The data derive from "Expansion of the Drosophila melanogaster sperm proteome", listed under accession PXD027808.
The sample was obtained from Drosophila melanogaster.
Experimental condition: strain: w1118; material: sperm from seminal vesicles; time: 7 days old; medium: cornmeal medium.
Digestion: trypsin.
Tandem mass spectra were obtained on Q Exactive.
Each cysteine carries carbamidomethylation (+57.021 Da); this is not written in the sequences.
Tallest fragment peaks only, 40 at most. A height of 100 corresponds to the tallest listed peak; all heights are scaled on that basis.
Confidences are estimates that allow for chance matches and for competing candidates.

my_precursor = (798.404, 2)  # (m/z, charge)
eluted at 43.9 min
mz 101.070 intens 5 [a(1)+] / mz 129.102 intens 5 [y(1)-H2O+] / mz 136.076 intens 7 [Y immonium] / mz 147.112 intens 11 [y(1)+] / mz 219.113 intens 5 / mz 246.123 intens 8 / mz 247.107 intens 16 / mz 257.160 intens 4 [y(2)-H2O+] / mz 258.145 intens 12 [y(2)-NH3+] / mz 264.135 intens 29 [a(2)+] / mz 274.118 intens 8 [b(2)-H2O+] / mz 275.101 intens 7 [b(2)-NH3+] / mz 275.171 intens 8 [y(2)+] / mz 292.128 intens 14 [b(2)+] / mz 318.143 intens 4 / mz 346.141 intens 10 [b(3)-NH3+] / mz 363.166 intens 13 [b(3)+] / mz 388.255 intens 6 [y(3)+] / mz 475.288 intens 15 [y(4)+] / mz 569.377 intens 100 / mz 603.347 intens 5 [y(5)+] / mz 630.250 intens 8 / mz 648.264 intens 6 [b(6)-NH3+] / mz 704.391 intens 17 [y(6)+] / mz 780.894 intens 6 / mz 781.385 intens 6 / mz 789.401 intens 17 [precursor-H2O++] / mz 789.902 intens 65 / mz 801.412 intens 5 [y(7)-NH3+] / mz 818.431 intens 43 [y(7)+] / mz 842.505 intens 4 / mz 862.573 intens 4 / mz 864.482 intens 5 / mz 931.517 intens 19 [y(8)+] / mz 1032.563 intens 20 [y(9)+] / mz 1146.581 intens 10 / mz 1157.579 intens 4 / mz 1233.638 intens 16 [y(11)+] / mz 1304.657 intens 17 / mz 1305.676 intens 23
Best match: QYASNTLNTQSLQK, 99%
Mods: none; Elemental formula: C67H110N20O25; Monoisotopic mass: 1594.7951 Da; Bond coverage: 11 of 13; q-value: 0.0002